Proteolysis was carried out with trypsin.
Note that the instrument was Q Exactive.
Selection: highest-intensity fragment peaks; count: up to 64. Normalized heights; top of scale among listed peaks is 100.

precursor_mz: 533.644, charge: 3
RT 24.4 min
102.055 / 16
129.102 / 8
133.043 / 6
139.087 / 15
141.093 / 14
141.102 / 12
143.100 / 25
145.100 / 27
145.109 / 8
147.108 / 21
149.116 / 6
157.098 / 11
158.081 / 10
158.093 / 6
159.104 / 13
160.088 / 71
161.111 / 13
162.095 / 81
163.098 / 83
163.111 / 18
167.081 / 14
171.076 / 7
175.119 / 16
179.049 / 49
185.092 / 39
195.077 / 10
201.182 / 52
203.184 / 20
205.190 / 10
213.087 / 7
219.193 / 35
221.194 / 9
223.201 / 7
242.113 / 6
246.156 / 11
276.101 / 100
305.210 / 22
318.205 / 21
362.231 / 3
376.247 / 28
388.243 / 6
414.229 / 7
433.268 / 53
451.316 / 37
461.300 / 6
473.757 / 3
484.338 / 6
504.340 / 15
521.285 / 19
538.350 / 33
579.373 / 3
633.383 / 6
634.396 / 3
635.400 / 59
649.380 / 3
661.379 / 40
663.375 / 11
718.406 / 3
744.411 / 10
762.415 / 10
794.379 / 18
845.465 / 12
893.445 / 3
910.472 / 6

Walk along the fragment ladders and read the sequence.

For precursor m/z 533.644 and charge 3+: neutral mass 1597.910 Da.

From the C-terminus, the y series, with water plus one proton (19.018) as its origin:
y1 451.316: +432.298 = K(+304.21)
y2 538.350: +87.034 = S
y3 635.400: +97.050 = P
Gap between the last y ion and the whole peptide (MH+): 963.52 = an unread stretch

b fragments, read from the N-terminus, starting with one proton (1.007):
b1 376.247: +375.240 = A with the terminal +304.21
b2 433.268: +57.021 = G
b4 661.379: +228.111 = a gap, perhaps D + L/I, or E + V, or M + P
b5 762.415: +101.036 = T

Across the two ladders, b 762.415 to the complement of y 635.400: 202.11 = possibly T + T

The steps fix [iTRAQ8plex]-AG<gap 228.111>T<gap 202.11>PSK[iTRAQ8plex], where a mass stands for residues that they leave open.

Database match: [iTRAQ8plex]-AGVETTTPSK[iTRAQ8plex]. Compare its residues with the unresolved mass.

- VE: calculated 228.111, observed 228.111
- TT: calculated 202.095, observed 202.11
Total: 1597.914 Da calculated, 1597.910 Da from the precursor.

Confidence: 99%
Annotation: imm. E at 102.06, intact tag at 305.21, y3^2+ at 318.21, b1 at 376.25, b2 at 433.27, y1 at 451.32, a3 at 504.34, y2 at 538.35, a4 at 633.38, y3 at 635.40, b4 at 661.38, b5-H2O at 744.41, b5 at 762.42, b6-H2O at 845.47